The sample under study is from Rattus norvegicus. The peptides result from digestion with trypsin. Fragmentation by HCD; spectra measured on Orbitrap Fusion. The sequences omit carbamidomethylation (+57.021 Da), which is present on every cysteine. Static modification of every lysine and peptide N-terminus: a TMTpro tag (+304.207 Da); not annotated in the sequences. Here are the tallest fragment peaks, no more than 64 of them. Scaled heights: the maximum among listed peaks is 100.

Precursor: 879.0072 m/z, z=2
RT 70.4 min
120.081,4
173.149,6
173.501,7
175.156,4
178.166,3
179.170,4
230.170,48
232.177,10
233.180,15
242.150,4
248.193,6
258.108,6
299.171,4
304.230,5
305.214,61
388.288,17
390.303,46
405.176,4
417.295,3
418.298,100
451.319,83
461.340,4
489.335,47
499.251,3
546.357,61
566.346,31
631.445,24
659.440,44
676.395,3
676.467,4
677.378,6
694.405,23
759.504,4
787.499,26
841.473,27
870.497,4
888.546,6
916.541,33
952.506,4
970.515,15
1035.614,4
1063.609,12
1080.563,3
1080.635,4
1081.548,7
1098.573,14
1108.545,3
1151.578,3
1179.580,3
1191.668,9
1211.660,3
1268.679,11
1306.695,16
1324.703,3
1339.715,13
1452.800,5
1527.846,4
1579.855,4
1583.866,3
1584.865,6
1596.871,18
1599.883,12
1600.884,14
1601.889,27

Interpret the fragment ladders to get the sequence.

With m/z 879.0072 and charge 2+, the precursor has a neutral mass of 1756.000 Da.

y series, reading in from the C-terminus, initial value water plus a proton (19.018):
y1 451.319: +432.301 = K(+304.21)
y2 566.346: +115.027 = D
y3 694.405: +128.059 = Q
y4 841.473: +147.068 = F
y5 970.515: +129.042 = E
y6 1098.573: +128.058 = Q
y7 1211.660: +113.087 = L/I
y8 1268.679: +57.019 = G
y9 1339.715: +71.036 = A
What is left from the last y ion to MH+: 417.29 = L/I with the terminal +304.21

b ladder from the N-terminus, baseline proton = 1.007:
b1 418.298: +417.291 = L/I with the terminal +304.21
b2 489.335: +71.037 = A
b3 546.357: +57.022 = G
b4 659.440: +113.083 = L/I
b5 787.499: +128.059 = Q
b6 916.541: +129.042 = E
b7 1063.609: +147.068 = F
b8 1191.668: +128.059 = Q
b9 1306.695: +115.027 = D
The whole peptide (MH+ - H2O) lies 432.30 above the last b ion, matching K(+304.21)

Calculated mass 1756.002 Da; matched peptide LAGIQEFQDK. The masses do not tell L from I, so that choice is not read from the ladders.

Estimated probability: 0.99
Fragment matches: immonium F = 120.08, int IQ = 242.15, int QE = 258.11, int GIQ = 299.17, whole tag = 305.21, a1 = 390.30, int QEF = 405.18, b1 = 418.30, y1 = 451.32, a2 = 461.34, b2 = 489.34, b3 = 546.36, y2 = 566.35, a4 = 631.45, b4 = 659.44, y3-H2O = 676.40, y3-NH3 = 677.38, y3 = 694.41, a5 = 759.50, b5 = 787.50, y4 = 841.47, p-NH3 2+ = 870.50, a6 = 888.55, b6 = 916.54, y5-H2O = 952.51, y5 = 970.52, a7 = 1035.61, b7 = 1063.61, y6-H2O = 1080.56, y6-NH3 = 1081.55, y6 = 1098.57, b8 = 1191.67, y7 = 1211.66, y8 = 1268.68, b9 = 1306.70, y9 = 1339.72